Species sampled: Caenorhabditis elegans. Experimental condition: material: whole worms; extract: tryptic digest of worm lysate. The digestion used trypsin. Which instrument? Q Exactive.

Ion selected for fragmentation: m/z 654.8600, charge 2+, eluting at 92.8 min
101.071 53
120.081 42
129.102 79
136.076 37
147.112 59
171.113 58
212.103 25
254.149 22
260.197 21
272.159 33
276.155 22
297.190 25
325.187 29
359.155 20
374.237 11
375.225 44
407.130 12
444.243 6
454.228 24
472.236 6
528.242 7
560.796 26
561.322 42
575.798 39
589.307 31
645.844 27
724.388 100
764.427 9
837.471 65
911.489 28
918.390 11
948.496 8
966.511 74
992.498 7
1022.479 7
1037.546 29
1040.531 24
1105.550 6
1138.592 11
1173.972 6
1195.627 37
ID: IGTAEIYSVVEK
Confidence in the match: 0.99
PTMs: none
Monoisotopic mass: 1307.6973 Da
Error: +6.2 ppm
Protein match: Acetoacetyl-CoA synthetase (sur-5, Q21166)
Protein's organism: Caenorhabditis elegans
Stretches of unproven order: S8-V9
Annotated peaks: 724.388: y6; 129.102: y1-H2O; 966.511: y8; 837.471: y7; 147.112: y1; 171.113: b2; 375.225: y3; 561.322: y5; 1195.627: y11; 136.076: imm(Y); 272.159: b3; 589.307: y11-H2O++; 325.187: b4-H2O; 1037.546: y9; 645.844: prec-H2O++; 560.796: y10-H2O++; 454.228: b5-H2O; 254.149: b3-H2O; 276.155: y2; 359.155: int. GTAE; 1138.592: y10; 948.496: y8-H2O; 444.243: a5; 472.236: b5